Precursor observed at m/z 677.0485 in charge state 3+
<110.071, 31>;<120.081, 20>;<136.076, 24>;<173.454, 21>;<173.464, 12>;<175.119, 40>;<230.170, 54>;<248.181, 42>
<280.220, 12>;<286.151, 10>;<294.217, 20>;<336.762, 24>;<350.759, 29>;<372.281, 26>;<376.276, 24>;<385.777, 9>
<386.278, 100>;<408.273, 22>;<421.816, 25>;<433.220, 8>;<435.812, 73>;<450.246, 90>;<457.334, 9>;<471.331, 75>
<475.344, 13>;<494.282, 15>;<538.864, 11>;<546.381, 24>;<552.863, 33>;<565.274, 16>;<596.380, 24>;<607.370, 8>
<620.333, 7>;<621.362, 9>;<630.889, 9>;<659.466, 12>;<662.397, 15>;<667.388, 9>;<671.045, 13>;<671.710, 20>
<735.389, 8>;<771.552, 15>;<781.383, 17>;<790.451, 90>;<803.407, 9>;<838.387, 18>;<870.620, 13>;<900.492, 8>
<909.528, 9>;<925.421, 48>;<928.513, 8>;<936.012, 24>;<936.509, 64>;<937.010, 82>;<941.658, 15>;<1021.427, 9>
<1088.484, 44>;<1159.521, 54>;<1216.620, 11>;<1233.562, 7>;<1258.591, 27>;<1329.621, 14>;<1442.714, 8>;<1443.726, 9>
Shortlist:
  (+229.16)-K(+229.16)LAVAYSC(+57.02)LDFQR	high, 99%
PTMs: a TMT 6/10/11-plex tag on the N-terminus, a TMT 6/10/11-plex tag on K1 and carbamidomethylation on C8
Chemical formula: C86[13C]8H151N21[15N]2O24S
Calculated mass: 2028.1232 Da
Error: +0.2 ppm
Matched intensity: 60%
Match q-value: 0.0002
Protein match: Dynein axonemal intermediate chain 2 (DNAI2, Q9GZS0)
Protein positions: 177-189
Peaks accounted for: 175.119: y1, 450.246: y3, 565.274: y4, 838.387: y6, 925.421: y7, 1088.484: y8, 1159.521: y9, 1258.591: y10, 1329.621: y11, 1442.714: y12, 294.217: b1++, 350.759: b2++, 771.552: b3, 386.278: b3++, 870.620: b4, 435.812: b4++, 941.658: b5, 471.331: b5++, 552.863: b6++, 596.380: b7++, 790.451: b10++, 286.151: y2-NH3, 433.220: y3-NH3, 667.388: b8-H2O++, 671.045: p-H2O+++, 120.081: imm(F), 136.076: imm(Y), 230.170: intact tag, 1443.726: y12 M+1

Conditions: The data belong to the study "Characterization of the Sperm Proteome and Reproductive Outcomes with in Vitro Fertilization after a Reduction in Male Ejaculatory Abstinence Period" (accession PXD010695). Organism: Homo sapiens. Sample details: material: sperm from semen; clinical group: normal. For digestion, trypsin was used. MS2 spectra: HCD, acquired on Orbitrap Fusion.